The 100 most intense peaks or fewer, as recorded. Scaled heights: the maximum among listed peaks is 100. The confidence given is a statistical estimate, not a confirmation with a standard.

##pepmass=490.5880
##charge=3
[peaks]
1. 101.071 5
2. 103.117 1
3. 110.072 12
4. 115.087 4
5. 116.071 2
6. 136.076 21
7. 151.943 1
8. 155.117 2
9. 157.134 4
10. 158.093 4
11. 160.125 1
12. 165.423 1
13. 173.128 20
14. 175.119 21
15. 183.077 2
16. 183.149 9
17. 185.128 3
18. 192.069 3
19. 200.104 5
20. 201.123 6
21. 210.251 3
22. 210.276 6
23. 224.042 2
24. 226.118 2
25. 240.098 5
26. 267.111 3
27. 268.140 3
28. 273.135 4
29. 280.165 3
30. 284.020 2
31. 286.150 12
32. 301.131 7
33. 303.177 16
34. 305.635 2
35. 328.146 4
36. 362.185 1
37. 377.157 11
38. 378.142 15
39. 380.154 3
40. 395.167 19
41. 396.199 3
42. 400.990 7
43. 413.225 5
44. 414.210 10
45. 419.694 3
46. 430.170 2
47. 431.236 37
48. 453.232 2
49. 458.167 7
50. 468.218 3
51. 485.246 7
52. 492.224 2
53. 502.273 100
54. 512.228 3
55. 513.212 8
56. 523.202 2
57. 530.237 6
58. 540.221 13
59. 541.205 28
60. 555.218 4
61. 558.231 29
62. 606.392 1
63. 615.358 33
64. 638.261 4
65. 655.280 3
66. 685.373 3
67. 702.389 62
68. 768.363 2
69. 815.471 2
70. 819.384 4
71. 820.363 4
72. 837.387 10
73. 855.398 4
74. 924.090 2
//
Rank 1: QEHYPLSLAQQR
Match confidence: 0.99
Mods: none
Precursor mass error: -0.1 ppm
Species: Bacillus subtilis
Stretches of unproven order: Q1-H3
Labelled peaks:
a1 101.071
immonium H 110.072
immonium Y 136.076
int LA-CO 157.134
y1-NH3 158.093
int LS-CO 173.128
y1 175.119
int LA 185.128
int AQ 200.104
int LS 201.123
b2-H2O 240.098
int EH 267.111
int HY-CO 273.135
y2-NH3 286.150
int HY 301.131
y2 303.177
b5^2 328.146
b3-H2O 377.157
b3-NH3 378.142
b3 395.167
y3-H2O 413.225
y3-NH3 414.210
b7-NH3^2 419.694
int EHY 430.170
y3 431.236
y4-NH3 485.246
y4 502.273
a4 530.237
b4-H2O 540.221
b4-NH3 541.205
b4 558.231
y5 615.358
b5-NH3 638.261
b5 655.280
y6 702.389
b6 768.363
y7 815.471
b7-H2O 837.387
b7 855.398

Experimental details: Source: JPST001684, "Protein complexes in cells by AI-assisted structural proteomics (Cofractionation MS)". The origin of the sample is Bacillus subtilis subsp. subtilis str. 168. The sample: strain: 168. Digestion of the proteins employed trypsin. The instrument in this experiment was Q Exactive.